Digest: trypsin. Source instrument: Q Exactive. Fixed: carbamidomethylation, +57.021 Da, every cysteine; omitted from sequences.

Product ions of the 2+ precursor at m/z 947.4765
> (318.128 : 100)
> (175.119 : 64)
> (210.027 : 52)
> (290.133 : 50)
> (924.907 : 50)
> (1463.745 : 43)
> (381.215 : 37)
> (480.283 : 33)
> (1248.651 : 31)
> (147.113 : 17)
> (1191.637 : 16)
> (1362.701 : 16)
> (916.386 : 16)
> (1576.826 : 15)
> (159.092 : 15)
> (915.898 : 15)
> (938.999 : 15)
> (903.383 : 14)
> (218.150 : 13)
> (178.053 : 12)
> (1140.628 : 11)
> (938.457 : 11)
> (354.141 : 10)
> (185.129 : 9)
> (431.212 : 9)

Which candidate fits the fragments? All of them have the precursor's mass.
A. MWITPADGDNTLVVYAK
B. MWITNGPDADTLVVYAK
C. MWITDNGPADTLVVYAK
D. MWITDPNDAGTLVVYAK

Choice B, MWITNGPDADTLVVYAK. Match counts for b and y ions: 9 for A, 11 for B, 9 for C and 9 for D.

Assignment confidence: 99%
Explained peaks:
- y1, 147.11
- imm(W), 159.09
- y2, 218.15
- a2, 290.13
- b2, 318.13
- y3, 381.22
- b3, 431.21
- y4, 480.28
- y11, 1191.64
- y12, 1248.65
- y13, 1362.70
- y14, 1463.75
- y15, 1576.83